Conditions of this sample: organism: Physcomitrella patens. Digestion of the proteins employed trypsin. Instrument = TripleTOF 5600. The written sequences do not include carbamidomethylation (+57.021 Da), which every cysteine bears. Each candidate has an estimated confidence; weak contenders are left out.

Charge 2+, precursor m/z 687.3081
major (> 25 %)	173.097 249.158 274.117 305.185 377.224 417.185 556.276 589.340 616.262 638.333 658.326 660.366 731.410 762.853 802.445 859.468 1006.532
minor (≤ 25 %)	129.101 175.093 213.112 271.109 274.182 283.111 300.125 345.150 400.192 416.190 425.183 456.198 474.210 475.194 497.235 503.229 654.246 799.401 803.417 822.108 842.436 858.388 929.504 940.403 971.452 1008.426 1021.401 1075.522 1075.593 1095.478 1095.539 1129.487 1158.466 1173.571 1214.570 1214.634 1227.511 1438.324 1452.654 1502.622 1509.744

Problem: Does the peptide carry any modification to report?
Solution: Yes, the peptide is modified: phosphorylation on S3.

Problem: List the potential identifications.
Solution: AES(ph)FGAAGGQLSAK
Confidence: secure, 99%
Not ruled out: nothing close

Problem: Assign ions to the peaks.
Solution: 305.185 [y3], 417.185 [b4-H3PO4], 474.210 [b5-H3PO4], 638.333 [precursor-H3PO4²⁺], 660.366 [y7], 731.410 [y8], 802.445 [y9], 842.436 [y10-NH3], 858.388 [b10-H3PO4], 859.468 [y10], 971.452 [b11-H3PO4], 1006.532 [y11], 1227.511 [b13]

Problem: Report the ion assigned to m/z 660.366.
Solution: m/z 660.366: y7, the last 7 residues (GGQLSAK), charge 1+.